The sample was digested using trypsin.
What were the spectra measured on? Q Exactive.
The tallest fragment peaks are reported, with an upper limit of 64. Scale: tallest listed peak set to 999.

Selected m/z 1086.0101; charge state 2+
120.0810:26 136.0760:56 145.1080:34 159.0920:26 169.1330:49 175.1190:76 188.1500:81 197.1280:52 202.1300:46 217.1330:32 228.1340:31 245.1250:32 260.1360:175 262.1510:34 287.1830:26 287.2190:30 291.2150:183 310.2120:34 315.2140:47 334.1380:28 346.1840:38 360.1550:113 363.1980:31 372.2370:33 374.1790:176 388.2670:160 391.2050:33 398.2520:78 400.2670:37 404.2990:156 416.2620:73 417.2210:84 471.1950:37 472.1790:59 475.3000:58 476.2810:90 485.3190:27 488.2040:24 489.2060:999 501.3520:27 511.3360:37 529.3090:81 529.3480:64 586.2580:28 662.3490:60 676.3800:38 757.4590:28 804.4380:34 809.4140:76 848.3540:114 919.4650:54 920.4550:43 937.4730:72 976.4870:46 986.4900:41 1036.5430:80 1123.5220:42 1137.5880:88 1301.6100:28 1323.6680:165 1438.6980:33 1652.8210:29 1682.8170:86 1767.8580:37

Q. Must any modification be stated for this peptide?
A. Yes, list an iTRAQ 4-plex tag on the N-terminus.

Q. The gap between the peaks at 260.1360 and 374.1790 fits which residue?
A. For a gap of 114.0430, the match is asparagine (N), with residue mass 114.0429.

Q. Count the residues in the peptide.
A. 17 residues.

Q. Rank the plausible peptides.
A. (itraq4)-DNDPFDWTVQFGELTSR
Match confidence: very high

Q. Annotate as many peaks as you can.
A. y1 = 175.12, y2 = 262.15, y3 = 363.20, y4 = 476.28, y6 = 662.35, y7 = 809.41, y8 = 937.47, y9 = 1036.54, y10 = 1137.59, y11 = 1323.67, y12 = 1438.70, y14 = 1682.82, b1 = 260.14, b2 = 374.18, b3 = 489.21, b4 = 586.26, b6 = 848.35, y2-NH3 = 245.13, y8-H2O = 919.47, y8-NH3 = 920.46, b3-H2O = 471.20, b3-NH3 = 472.18, a2 = 346.18, internal VQ = 228.13, internal FGE = 334.14, internal DPF = 360.16, F immonium = 120.08, W immonium = 159.09, cleaved tag = 145.11

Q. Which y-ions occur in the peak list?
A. y1, y2, y3, y4, y6, y7, y8, y9, y10, y11, y12 and y14.

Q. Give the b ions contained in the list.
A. b1, b2, b3, b4 and b6.

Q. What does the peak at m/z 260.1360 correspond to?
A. The ion at m/z 260.1360 is b1, corresponding to the first residue (D), charge 1+.

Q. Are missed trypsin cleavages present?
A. None.